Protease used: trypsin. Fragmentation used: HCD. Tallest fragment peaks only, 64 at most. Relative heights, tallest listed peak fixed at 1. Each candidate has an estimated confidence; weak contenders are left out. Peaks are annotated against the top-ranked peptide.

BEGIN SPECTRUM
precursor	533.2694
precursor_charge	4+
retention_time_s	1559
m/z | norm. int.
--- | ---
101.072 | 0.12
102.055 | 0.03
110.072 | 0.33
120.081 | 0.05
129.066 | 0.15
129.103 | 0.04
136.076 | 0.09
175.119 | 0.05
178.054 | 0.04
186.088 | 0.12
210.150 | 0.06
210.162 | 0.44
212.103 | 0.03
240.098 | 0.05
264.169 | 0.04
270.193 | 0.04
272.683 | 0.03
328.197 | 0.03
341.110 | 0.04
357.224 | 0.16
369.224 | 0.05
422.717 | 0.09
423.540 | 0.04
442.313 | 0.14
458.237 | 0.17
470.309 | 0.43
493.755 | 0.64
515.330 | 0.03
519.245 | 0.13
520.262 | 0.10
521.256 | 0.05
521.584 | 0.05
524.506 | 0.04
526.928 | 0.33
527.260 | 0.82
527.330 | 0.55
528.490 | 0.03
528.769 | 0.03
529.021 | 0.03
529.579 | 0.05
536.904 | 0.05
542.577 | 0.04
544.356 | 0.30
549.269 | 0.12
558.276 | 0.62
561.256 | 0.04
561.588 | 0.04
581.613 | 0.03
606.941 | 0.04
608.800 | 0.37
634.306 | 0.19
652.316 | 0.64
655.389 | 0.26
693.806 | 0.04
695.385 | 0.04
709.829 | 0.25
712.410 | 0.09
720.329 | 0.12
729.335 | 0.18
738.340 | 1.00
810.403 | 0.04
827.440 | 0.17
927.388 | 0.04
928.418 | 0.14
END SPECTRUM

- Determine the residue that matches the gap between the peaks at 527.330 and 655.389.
  The gap is 128.059, which matches glutamine (Q), residue mass 128.059.

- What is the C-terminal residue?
  Arginine, written R.

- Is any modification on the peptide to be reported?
  None to report.

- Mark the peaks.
  m/z 175.119: y(1) +R
m/z 422.717: y(7)(2+)
m/z 458.237: y(8)(2+) +A
m/z 493.755: y(9)(2+) +A
m/z 558.276: y(10)(2+) +E
m/z 608.800: y(11)(2+) +T
m/z 652.316: y(12)(2+) +S
m/z 709.829: y(13)(2+) +D
m/z 738.340: y(14)(2+) +G
m/z 270.193: b(2) +RL
m/z 357.224: b(3) +S
m/z 470.309: b(4) +L
m/z 527.330: b(5) +G
m/z 264.169: b(5)(2+)
m/z 655.389: b(6) +Q
m/z 328.197: b(6)(2+)
m/z 712.410: b(7) +G
m/z 827.440: b(8) +D
m/z 549.269: y(10)-H2O(2+)
m/z 729.335: y(14)-H2O(2+)
m/z 695.385: b(7)-NH3
m/z 810.403: b(8)-NH3
m/z 442.313: a(4)
m/z 528.769: p-H2O(4+)
m/z 186.088: GQ internal
m/z 101.072: imm. Q
m/z 102.055: imm. E
m/z 529.021: p-H2O(4+) 13C

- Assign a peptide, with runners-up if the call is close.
  RLSLGQGDSTEAATEERGPR (near certain)

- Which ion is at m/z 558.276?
  The ion y(10)(2+) accounts for m/z 558.276: the last 10 residues (EAATEERGPR), charge 2+.